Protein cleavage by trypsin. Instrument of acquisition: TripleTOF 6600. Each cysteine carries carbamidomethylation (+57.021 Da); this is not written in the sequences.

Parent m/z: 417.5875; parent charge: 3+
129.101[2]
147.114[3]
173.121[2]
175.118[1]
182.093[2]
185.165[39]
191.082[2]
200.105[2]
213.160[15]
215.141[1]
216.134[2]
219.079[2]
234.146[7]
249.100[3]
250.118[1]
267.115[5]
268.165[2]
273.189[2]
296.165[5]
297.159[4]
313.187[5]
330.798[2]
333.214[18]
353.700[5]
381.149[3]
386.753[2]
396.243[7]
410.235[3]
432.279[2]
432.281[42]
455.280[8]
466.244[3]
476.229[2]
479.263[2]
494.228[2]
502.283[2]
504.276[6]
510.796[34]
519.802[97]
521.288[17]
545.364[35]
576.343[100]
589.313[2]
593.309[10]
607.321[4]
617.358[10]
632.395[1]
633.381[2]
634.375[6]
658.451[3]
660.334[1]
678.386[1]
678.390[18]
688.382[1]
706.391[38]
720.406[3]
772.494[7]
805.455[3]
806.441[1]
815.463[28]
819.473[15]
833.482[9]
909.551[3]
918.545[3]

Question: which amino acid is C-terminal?
Lysine [K].

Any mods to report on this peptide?
Negative.

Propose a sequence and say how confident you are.
VIEHNILVVSK
Estimated confidence: 99%

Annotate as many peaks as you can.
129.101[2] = y1-H2O
147.114[3] = y1
173.121[2] = unknown
175.118[1] = unknown
182.093[2] = unknown
185.165[39] = a2
191.082[2] = unknown
200.105[2] = unknown
213.160[15] = b2
215.141[1] = unknown
216.134[2] = y2-H2O
219.079[2] = unknown
234.146[7] = y2
249.100[3] = unknown
250.118[1] = unknown
267.115[5] = unknown
268.165[2] = unknown
273.189[2] = y5++
296.165[5] = unknown
297.159[4] = b5++
313.187[5] = unknown
330.798[2] = unknown
333.214[18] = y3
353.700[5] = b6++
381.149[3] = EHN internal
386.753[2] = y7++
396.243[7] = unknown
410.235[3] = b7++
432.279[2] = unknown
432.281[42] = y4
455.280[8] = y8++
466.244[3] = unknown
476.229[2] = unknown
479.263[2] = b4
494.228[2] = unknown
502.283[2] = unknown
504.276[6] = unknown
510.796[34] = y9-H2O++
519.802[97] = y9++
521.288[17] = unknown
545.364[35] = y5
576.343[100] = y10++
589.313[2] = unknown
593.309[10] = b5
607.321[4] = unknown
617.358[10] = unknown
632.395[1] = unknown
633.381[2] = unknown
634.375[6] = unknown
658.451[3] = y6
660.334[1] = unknown
678.386[1] = unknown
678.390[18] = a6
688.382[1] = b6-H2O
706.391[38] = b6
720.406[3] = unknown
772.494[7] = y7
805.455[3] = unknown
806.441[1] = unknown
815.463[28] = unknown
819.473[15] = b7
833.482[9] = unknown
909.551[3] = y8
918.545[3] = b8

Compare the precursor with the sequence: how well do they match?
m/z (calc) = 417.5871; error = +1.0 ppm.

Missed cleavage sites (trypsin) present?
None present.

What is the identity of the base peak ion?
The annotation at m/z 576.343 is y10++, which stands for the last 10 residues (IEHNILVVSK), charge 2+.

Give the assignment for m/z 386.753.
The ion at m/z 386.753 is y7++, corresponding to the last 7 residues (NILVVSK), charge 2+.